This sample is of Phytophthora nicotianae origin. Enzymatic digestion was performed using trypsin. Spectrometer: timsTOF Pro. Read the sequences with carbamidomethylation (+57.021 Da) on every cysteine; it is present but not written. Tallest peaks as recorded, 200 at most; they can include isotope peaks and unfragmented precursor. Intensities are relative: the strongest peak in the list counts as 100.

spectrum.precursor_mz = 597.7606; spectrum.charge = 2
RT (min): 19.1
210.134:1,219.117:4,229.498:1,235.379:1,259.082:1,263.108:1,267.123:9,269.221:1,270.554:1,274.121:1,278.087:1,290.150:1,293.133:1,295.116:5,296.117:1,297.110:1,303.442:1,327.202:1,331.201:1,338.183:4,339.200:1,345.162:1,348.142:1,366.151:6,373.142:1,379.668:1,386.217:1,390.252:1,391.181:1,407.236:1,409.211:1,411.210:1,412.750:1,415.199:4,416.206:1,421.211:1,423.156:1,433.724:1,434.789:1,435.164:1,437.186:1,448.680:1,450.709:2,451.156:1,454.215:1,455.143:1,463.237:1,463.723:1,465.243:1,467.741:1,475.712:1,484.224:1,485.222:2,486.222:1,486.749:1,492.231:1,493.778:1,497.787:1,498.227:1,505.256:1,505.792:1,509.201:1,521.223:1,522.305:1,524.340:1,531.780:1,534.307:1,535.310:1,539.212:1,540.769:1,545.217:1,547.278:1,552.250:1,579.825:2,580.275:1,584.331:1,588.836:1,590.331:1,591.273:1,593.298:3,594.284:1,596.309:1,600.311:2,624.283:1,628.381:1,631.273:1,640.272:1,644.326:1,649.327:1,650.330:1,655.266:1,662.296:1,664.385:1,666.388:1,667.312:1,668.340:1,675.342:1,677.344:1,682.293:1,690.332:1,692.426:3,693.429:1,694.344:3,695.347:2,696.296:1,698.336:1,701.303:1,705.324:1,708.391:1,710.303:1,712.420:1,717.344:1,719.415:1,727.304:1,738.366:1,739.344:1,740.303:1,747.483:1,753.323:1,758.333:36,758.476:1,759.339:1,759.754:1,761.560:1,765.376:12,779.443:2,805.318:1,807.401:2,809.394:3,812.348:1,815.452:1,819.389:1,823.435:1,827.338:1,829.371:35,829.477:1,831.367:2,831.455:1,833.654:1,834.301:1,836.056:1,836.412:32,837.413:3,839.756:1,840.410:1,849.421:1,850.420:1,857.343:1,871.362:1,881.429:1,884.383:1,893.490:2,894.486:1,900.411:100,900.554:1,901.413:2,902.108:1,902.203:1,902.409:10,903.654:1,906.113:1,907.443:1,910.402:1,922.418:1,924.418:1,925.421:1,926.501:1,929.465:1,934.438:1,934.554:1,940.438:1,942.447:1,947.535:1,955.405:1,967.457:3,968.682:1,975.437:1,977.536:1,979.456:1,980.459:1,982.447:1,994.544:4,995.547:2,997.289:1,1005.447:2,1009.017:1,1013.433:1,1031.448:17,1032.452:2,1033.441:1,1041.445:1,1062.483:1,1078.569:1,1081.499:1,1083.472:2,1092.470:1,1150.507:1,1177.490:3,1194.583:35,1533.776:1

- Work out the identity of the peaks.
  * 274.121 = int CL
* 295.116 = b2
* 296.117 = b2 isotope
* 338.183 = y2
* 345.162 = int ACL
* 348.142 = b3-H2O
* 366.151 = b3
* 379.668 = y5++
* 437.186 = b4
* 450.709 = y7++
* 485.222 = y3
* 486.222 = y3 isotope
* 534.307 = y4-CH4SO
* 535.310 = y4-CH4SO isotope
* 710.303 = b6
* 758.333 = y5
* 759.339 = y5 isotope
* 765.376 = y6-CH4SO
* 812.348 = y6-NH3
* 829.371 = y6
* 836.412 = y7-CH4SO
* 837.413 = y7-CH4SO isotope
* 857.343 = b7
* 900.411 = y7
* 901.413 = y7 isotope
* 967.457 = y8-CH4SO
* 1031.448 = y8
* 1032.452 = y8 isotope

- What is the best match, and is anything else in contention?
  YMAACLM[Oxidation]YR
Confidence: very strong

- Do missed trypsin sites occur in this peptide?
  Missed cleavages: none.

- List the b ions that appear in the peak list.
  b2, b3, b4, b6 and b7.